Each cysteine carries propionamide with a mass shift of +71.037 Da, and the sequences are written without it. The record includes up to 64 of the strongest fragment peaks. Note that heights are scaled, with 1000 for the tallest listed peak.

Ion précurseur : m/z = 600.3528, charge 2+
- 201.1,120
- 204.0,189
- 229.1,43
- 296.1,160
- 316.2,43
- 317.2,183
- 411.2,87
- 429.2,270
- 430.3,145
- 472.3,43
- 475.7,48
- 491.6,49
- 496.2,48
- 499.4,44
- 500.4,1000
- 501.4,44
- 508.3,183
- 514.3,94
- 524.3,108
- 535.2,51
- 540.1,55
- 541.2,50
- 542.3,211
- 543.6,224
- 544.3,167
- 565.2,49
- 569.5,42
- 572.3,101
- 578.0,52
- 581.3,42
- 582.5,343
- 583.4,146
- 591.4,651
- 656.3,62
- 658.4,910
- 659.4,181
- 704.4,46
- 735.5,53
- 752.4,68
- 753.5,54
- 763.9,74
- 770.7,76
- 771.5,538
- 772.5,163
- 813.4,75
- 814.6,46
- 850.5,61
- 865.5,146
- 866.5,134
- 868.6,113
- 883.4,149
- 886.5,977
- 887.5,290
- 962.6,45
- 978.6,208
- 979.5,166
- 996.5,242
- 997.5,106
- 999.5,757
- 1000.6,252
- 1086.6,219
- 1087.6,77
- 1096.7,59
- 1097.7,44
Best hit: LSLDINNLLGK - firm, 99%
Chemical formula: C53H94N14O17; Intensity explained: 76%; Bond coverage: 9 of 10; Precursor neutral mass: 1198.691 Da
Peaks accounted for:
y(9)^2 500.4
y(8) 886.5
y(6) 658.4
y(9) 999.5
prec-18^2 591.4
y(7) 771.5
y(8)+i 887.5
b(4) 429.2
y(9)+i 1000.6
b(9) 996.5
y(10) 1086.6
b(5) 542.3
b(9)-18 978.6
y(2) 204.0
y(3) 317.2
y(6)+i 659.4
y(5) 544.3
y(7)+i 772.5
b(3)-18 296.1
b(8) 883.4
b(8)-18 865.5
y(4) 430.3
b(2) 201.1
b(5)-18 524.3
b(9)+i 997.5
a(5) 514.3
b(4)-18 411.2
y(10)+i 1087.6
b(7)-18 752.4
b(6) 656.3

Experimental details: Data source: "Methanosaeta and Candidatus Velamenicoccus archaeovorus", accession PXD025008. The sample: run type: fraction series; organism: Methanosaeta and Candidatus Velamenicoccus archaeovorus (enrichment culture); material: cells; medium: methanogenic medium with limonene as carbon source; fraction: gel slice 02. Protein digestion was performed with trypsin. Measured on LTQ Orbitrap Velos (CID). Expect fragment mass errors of up to 0.5 m/z.